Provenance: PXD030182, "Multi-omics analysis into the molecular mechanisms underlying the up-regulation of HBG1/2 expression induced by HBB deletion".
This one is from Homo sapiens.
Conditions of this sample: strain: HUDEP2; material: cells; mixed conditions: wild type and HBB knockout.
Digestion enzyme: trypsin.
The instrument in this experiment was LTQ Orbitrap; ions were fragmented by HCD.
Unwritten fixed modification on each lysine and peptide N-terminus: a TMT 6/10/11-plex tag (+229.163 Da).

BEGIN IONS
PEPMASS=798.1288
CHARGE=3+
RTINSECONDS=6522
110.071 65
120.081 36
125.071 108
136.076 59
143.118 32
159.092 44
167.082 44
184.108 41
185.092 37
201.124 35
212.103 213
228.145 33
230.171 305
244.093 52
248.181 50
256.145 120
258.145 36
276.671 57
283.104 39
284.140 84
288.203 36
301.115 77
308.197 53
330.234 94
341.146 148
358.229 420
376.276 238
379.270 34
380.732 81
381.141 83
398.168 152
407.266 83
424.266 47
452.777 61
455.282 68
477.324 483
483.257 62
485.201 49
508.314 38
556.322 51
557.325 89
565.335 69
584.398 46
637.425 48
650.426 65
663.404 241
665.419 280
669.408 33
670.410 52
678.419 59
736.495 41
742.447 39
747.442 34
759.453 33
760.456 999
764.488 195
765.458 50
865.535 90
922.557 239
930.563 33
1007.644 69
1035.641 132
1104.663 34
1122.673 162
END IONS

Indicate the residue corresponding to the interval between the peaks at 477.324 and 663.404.
The gap equals 186.080 and corresponds to tryptophan (W), which has a residue mass of 186.079.

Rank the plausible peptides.
QPPLVTGISPNEGIPWTK
Probability: 0.99
Other contenders: none found

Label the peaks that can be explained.
- 159.092: imm W
- 167.082: internal SP-H2O
- 184.108: internal PN-CO
- 185.092: internal SP
- 201.124: internal VT
- 212.103: internal PN
- 230.171: cleaved tag
- 244.093: internal NE
- 256.145: internal PW-CO
- 258.145: internal VTG
- 283.104: internal NEG-H2O
- 284.140: internal PW
- 301.115: internal NEG
- 308.197: internal PPL
- 330.234: a(1)
- 341.146: internal PNE
- 358.229: b(1)
- 376.276: y(1)
- 380.732: y(4)^2+
- 398.168: internal PNEG
- 407.266: internal PPLV
- 455.282: b(2)
- 477.324: y(2)
- 508.314: internal PPLVT
- 565.335: internal PPLVTG
- 637.425: a(4)
- 663.404: y(3)
- 665.419: b(4)
- 736.495: a(5)
- 742.447: y(4)-H2O
- 760.456: y(4)
- 764.488: b(5)
- 865.535: b(6)
- 922.557: b(7)
- 930.563: y(6)
- 1007.644: a(8)
- 1035.641: b(8)
- 1104.663: b(9)-H2O
- 1122.673: b(9)

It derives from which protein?
Exocyst complex component 2 (EXOC2, Q96KP1), residues 6 to 23.